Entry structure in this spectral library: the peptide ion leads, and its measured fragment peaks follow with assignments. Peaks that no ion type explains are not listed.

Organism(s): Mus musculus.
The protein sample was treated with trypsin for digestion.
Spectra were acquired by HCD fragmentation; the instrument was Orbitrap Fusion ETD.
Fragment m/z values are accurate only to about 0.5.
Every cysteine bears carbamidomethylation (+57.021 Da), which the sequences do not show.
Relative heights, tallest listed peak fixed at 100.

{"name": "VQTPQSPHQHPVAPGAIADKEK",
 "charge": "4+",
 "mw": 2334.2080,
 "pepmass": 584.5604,
 "mz_values": [129.09, 228.15, 329.28, 404.29, 519.19, 590.44, 591.45, 598.62, 619.45, 669.96, 703.66, 831.56, 848.27, 928.68, 929.61, 999.57, 1195.78],
 "intensity_values": [32, 58, 16, 18, 29, 49, 24, 27, 15, 100, 100, 20, 24, 51, 23, 27, 20],
 "ion": ["y1-H2O", "b2", "b3", "y3", "y4", "y5", "y5 iso1", "y12 2+", "b11 2+", "y19 3+", "y6 or y20 3+", "y8", "y16 2+", "y9", "y9 iso1", "y10", "y12"]}
Match probability: 99%

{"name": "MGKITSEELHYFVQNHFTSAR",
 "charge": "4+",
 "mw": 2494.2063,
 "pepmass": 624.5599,
 "mz_values": [136.05, 175.07, 430.30, 434.29, 564.07, 581.38, 603.71, 618.28, 655.90, 685.27, 718.31, 810.71, 832.46, 939.64, 989.54, 1033.82],
 "intensity_values": [66, 55, 62, 71, 36, 68, 100, 59, 80, 74, 37, 48, 36, 35, 56, 51],
 "ion": ["imm. Y", "y1", "b4", "y4", "b10 2+", "y5", "y10 2+", "b6", "y16 3+", "y11 2+", "y6", "y13 2+", "y7 or b14 2+", "y15 2+", "b9", "y17 2+"]}
Match probability: 99%